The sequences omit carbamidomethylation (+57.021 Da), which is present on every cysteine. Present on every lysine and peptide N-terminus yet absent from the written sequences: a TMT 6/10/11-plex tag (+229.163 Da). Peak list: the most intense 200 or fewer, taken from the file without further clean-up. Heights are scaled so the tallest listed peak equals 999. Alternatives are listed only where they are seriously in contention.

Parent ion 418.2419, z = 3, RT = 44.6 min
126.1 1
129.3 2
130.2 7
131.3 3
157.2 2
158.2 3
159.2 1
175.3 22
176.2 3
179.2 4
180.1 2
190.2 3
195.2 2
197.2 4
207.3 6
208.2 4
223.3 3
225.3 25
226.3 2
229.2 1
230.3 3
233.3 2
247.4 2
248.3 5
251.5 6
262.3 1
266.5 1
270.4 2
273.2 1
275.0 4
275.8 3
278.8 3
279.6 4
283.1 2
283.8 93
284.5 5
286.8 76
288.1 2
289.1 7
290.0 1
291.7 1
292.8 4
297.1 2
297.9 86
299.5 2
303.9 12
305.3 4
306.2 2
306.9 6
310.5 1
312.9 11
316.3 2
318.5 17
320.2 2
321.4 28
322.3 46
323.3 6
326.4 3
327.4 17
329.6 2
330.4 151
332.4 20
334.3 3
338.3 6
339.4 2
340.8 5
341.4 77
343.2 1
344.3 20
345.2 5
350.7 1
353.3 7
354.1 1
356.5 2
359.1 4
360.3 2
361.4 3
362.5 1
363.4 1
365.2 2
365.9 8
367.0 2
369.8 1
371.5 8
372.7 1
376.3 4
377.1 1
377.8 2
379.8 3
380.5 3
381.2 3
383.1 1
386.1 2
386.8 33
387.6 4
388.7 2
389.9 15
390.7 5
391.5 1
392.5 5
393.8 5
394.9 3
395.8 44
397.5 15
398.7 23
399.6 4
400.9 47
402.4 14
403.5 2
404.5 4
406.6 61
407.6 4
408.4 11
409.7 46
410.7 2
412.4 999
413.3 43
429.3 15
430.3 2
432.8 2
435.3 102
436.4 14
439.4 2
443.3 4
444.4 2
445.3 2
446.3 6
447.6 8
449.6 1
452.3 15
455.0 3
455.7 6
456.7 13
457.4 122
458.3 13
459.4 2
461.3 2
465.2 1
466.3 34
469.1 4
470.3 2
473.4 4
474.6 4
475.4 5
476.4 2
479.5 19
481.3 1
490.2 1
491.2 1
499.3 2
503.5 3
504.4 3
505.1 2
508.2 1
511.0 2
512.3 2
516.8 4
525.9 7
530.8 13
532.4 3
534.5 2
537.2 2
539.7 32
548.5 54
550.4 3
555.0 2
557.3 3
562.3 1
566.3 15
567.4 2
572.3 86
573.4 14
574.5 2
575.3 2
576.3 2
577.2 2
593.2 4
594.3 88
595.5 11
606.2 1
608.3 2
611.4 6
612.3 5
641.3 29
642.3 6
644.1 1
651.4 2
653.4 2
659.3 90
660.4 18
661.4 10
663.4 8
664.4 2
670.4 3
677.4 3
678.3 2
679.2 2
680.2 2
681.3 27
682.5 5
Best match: NLHSHLFR
Estimated probability: 0.99
Modified residues: only the fixed ones; Elemental formula: C54[13C]4H90N17[15N]O13; Mass error: -0.0 ppm; Explained intensity: 67%; Bonds covered: 6 of 7; From protein: Stromal cell-derived factor 2 (PAPYR_3825, A0ABQ8UPZ2); Protein positions: 119-126; Species: Paratrimastix pyriformis
What each peak is:
| m/z | ion |
|---|---|
| 175.3 | y1 |
| 286.8 | y4^2 |
| 297.9 | b3^2 |
| 322.3 | y2 |
| 330.4 | y5^2 |
| 341.4 | b4^2 |
| 398.7 | y6^2 |
| 400.9 | b5-18^2 |
| 409.7 | b5^2 |
| 412.4 | prec-18^3 |
| 435.3 | y3 |
| 436.4 | y3 isotope |
| 457.4 | b2 |
| 458.3 | b2 isotope |
| 466.3 | b6^2 |
| 572.3 | y4 |
| 573.4 | y4 isotope |
| 594.3 | b3 |
| 595.5 | b3 isotope |
| 641.3 | y5-18 |
| 642.3 | y5-18 isotope |
| 659.3 | y5 |
| 660.4 | y5 isotope |
| 681.3 | b4 |
| 682.5 | b4 isotope |

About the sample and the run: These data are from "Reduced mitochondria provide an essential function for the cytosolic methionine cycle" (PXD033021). Source species: Paratrimastix pyriformis. Digestion protease: trypsin. Spectra were recorded on Orbitrap Fusion using CID fragmentation. The fragment scans are low resolution (about ±0.5 m/z).